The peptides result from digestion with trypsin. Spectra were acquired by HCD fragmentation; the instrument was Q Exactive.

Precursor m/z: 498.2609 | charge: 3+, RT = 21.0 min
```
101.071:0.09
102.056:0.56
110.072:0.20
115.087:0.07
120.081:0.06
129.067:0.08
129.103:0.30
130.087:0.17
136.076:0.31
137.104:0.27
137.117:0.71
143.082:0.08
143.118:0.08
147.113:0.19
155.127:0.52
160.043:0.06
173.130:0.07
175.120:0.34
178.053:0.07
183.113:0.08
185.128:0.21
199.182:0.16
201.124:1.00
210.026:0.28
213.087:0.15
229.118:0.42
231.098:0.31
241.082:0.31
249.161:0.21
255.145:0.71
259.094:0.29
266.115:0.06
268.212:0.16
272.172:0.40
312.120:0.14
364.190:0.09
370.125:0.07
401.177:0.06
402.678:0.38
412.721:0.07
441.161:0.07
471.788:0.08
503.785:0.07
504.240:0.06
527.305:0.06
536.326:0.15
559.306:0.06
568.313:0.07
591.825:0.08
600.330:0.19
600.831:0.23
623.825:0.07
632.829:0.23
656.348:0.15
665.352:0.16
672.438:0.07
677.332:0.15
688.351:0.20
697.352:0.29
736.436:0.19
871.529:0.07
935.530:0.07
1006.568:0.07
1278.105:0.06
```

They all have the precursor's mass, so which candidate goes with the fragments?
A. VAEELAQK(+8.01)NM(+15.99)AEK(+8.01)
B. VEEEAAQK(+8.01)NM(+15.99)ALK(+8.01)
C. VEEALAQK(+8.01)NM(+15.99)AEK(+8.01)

VEEEAAQK(+8.01)NM(+15.99)ALK(+8.01), choice B. b and y ions matched in the spectrum: 2 for A, 11 for B and 5 for C.

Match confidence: 99%
Explained peaks: 201.124 is a2; 137.117 is y1-H2O; 102.056 is imm. E; 155.127 is y1; 229.118 is b2; 697.352 is y12²⁺; 600.831 is y11-CH4SO²⁺; 632.829 is y11²⁺; 688.351 is y12-H2O²⁺; 600.330 is y5; 736.436 is y6; 665.352 is y12-CH4SO²⁺; 268.212 is y2; 536.326 is y5-CH4SO; 101.071 is imm. Q; 471.788 is y9-CH4SO²⁺; 935.530 is y8; 503.785 is y9²⁺; 568.313 is y10²⁺; 623.825 is y11-H2O²⁺; 871.529 is y8-CH4SO; 1006.568 is y9; 672.438 is y6-CH4SO; 559.306 is y10-H2O²⁺